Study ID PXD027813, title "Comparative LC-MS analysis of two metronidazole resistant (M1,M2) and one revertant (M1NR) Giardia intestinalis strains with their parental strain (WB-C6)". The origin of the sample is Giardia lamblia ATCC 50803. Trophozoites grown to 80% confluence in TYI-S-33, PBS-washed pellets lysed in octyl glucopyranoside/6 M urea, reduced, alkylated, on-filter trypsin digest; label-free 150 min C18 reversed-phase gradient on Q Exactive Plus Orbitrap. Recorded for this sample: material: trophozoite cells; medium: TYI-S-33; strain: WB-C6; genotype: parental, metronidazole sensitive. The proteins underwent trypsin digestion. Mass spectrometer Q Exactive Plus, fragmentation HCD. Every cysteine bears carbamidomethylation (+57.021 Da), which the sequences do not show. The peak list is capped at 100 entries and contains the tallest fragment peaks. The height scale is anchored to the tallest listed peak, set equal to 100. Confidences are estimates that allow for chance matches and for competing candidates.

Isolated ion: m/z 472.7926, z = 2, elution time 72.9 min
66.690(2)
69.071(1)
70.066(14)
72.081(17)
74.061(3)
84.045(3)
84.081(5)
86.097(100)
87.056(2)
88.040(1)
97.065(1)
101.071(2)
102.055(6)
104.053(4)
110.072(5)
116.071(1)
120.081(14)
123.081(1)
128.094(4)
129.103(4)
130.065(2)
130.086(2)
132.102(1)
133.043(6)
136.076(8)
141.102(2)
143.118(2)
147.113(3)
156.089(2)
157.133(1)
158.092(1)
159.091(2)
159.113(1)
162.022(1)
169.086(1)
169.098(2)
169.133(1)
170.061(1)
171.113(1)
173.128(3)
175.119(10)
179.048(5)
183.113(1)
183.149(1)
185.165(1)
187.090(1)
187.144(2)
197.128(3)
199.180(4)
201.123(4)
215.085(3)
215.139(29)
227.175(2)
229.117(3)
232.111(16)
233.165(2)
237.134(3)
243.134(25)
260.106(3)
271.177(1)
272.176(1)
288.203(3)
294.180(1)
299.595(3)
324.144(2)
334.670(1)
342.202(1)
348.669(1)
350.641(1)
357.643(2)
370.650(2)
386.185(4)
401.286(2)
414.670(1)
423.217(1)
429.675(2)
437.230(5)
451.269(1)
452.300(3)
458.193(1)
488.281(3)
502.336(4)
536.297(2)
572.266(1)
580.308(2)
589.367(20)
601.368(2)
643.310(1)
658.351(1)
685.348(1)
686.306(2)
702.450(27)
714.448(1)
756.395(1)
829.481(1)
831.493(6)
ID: LEISTLLR
Posterior probability: 99%
Mods: none
Elemental formula: C42H77N11O13
Monoisotopic mass: 943.5702 Da
Mass error: +0.4 ppm
Matched intensity: 54%
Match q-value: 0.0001
From protein: Uncharacterized protein (GL50803_0012218, D3KHQ9)
Location: 318-325
Taxon: Giardia intestinalis
Measured neutral mass: 943.571 Da
What each peak is: 74.061: immonium T, 84.045: immonium E-H2O, 86.097: immonium L/I, 102.055: immonium E, 158.092: y1-NH3, 173.128: internal-IS-CO, 175.119: y1, 183.113: internal-IS-H2O, 199.180: internal-LL-CO, 201.123: internal-IS, 215.139: a2, 227.175: internal-LL, 243.134: b2, 271.177: y2-NH3, 288.203: y2, 401.286: y3, 502.336: y4, 589.367: y5, 702.450: y6, 831.493: y7
Likely co-fragmented peptide: LDLIEIAR/2 at m/z 471.78, with 229.117: b2, 342.202: b3, 488.281: y4, 601.368: y5, 714.448: y6, 829.481: y7